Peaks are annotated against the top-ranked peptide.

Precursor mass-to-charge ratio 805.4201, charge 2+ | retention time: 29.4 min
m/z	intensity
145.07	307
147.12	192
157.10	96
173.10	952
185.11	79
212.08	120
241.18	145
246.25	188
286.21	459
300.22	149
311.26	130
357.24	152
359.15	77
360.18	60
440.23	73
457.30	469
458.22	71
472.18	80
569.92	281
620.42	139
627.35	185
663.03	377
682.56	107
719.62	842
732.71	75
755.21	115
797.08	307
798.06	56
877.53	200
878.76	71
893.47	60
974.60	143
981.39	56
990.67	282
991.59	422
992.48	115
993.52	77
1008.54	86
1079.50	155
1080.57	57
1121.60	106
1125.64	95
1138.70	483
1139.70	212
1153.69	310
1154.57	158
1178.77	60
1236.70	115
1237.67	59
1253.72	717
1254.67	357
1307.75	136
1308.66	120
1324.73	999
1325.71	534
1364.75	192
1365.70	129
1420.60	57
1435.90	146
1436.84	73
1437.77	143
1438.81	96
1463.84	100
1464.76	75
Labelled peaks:
  145.07 a2
  147.12 y1
  173.10 b2
  246.25 y2
  286.21 b3
  357.24 b4
  440.23 y4-NH3
  457.30 y4
  458.22 y4 M+1
  472.18 b5
  569.92 y9++
  620.42 y5
  627.35 y10++
  663.03 y11++
  719.62 y12++
  755.21 y13++
  877.53 y7
  974.60 y8-NH3
  990.67 b9
  991.59 y8
  992.48 y8 M+1
  1121.60 y9-NH3
  1125.64 a10
  1138.70 y9
  1139.70 y9 M+1
  1153.69 b10
  1154.57 b10 M+1
  1236.70 y10-NH3
  1237.67 y10-NH3 M+1
  1253.72 y10
  1254.67 y10 M+1
  1307.75 y11-NH3
  1308.66 y11-NH3 M+1
  1324.73 y11
  1325.71 y11 M+1
  1364.75 b12
  1365.70 b12 M+1
  1437.77 y12
  1438.81 y12 M+1
  1463.84 b13
  1464.76 b13 M+1
Assignment: TAIADFNTRYPNVK
How sure: very strong, 99%
Runners-up: -
Monoisotopic mass: 1608.8260 Da | Mass error: -0.2 ppm | Protein's organism: Ruminiclostridium cellulolyticum | Neutral mass: 1608.826 Da

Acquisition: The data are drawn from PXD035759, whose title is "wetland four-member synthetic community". Digestion was done with trypsin. Mass spectrometer LTQ Orbitrap Elite, fragmentation HCD. Low-resolution MS/MS; allow 0.5 m/z on fragment masses.